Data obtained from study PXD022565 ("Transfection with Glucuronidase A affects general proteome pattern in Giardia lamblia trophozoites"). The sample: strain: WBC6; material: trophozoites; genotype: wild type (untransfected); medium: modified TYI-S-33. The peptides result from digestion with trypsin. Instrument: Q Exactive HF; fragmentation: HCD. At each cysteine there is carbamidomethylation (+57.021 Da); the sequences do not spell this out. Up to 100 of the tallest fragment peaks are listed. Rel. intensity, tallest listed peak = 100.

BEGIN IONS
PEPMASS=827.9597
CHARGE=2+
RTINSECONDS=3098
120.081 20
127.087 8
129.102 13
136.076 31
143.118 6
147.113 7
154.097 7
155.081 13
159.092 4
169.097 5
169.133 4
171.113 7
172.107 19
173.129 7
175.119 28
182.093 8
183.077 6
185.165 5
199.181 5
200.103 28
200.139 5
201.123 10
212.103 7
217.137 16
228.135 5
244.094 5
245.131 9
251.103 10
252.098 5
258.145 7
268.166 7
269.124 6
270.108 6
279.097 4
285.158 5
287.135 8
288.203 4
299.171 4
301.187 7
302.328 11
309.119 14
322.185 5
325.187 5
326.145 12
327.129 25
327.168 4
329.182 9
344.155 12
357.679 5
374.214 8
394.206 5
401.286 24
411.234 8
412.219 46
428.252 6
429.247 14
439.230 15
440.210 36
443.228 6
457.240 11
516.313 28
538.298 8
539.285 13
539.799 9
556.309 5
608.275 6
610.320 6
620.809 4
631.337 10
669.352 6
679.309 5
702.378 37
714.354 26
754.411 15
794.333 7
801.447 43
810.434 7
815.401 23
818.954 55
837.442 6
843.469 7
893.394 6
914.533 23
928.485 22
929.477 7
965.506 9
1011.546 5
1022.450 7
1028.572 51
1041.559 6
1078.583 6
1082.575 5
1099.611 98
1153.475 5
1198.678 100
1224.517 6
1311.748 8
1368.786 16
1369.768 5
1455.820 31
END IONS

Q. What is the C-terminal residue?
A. Residue: arginine (R).

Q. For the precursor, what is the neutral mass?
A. By the relation M = (m/z − 1.00728) × 2, M is 1653.905 Da.

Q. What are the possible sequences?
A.
  QASGIVANLVADDLIR (99%)

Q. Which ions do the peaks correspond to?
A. 143.12 -> int. GI-CO | 171.11 -> int. GI | 172.11 -> a2 | 175.12 -> y1 | 182.09 -> b2-H2O | 183.08 -> b2-NH3 | 200.10 -> b2 | 200.14 -> int. NL-CO | 228.14 -> int. NL | 258.15 -> int. SGI | 269.12 -> b3-H2O | 270.11 -> b3-NH3 | 285.16 -> int. VAN | 287.14 -> b3 | 288.20 -> y2 | 299.17 -> int. ANL | 326.15 -> b4-H2O | 327.13 -> b4-NH3 | 329.18 -> int. ASGI | 344.16 -> b4 | 401.29 -> y3 | 429.25 -> a5 | 439.23 -> b5-H2O | 440.21 -> b5-NH3 | 457.24 -> b5 | 516.31 -> y4 | 538.30 -> b6-H2O | 539.29 -> b6-NH3 | 556.31 -> b6 | 610.32 -> b7-NH3 | 631.34 -> y5 | 702.38 -> y6 | 801.45 -> y7 | 818.95 -> p-H2O++ | 837.44 -> b9-NH3 | 914.53 -> y8 | 1011.55 -> y9-NH3 | 1028.57 -> y9 | 1082.58 -> y10-NH3 | 1099.61 -> y10 | 1198.68 -> y11 | 1368.79 -> y13 | 1455.82 -> y14

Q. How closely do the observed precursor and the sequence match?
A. Calculation gives m/z 827.9598, hence an error of -0.1 ppm.

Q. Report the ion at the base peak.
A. m/z 1198.678 = y11; the last 11 residues (VANLVADDLIR), charge 1+.